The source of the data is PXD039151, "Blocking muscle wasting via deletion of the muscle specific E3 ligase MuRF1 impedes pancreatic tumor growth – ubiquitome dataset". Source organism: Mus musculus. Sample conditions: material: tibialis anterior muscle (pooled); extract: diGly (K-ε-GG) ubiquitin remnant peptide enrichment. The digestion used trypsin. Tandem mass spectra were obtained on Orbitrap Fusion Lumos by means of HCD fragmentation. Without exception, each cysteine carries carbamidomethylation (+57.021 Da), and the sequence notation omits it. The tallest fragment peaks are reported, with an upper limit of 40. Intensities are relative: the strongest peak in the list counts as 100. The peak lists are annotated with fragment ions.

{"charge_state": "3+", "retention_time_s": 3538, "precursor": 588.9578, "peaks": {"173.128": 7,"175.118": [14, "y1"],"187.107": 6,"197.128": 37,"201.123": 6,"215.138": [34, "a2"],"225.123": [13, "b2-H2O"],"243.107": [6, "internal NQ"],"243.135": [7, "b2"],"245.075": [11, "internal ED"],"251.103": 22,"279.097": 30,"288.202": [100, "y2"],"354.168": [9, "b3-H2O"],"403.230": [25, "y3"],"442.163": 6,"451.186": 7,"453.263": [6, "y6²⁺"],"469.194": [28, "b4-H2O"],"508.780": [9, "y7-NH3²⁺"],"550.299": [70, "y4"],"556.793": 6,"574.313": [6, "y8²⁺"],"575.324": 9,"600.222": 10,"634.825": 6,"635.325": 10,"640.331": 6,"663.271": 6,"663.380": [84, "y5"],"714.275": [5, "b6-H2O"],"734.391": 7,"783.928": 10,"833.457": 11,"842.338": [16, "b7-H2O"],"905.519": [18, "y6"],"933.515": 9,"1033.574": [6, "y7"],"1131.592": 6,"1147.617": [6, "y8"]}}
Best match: ELEDMNQK(gg)LFDLR (confidence 99%)
Modifications: a diglycine remnant of ubiquitin on K8
Mass error: +0.2 ppm
Explained intensity: 69%
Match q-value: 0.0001
From protein: Troponin I, fast skeletal muscle (Tnni2, P13412)
Location: 92-104
Order not fixed by the main ion series: E1-L2, E3-M5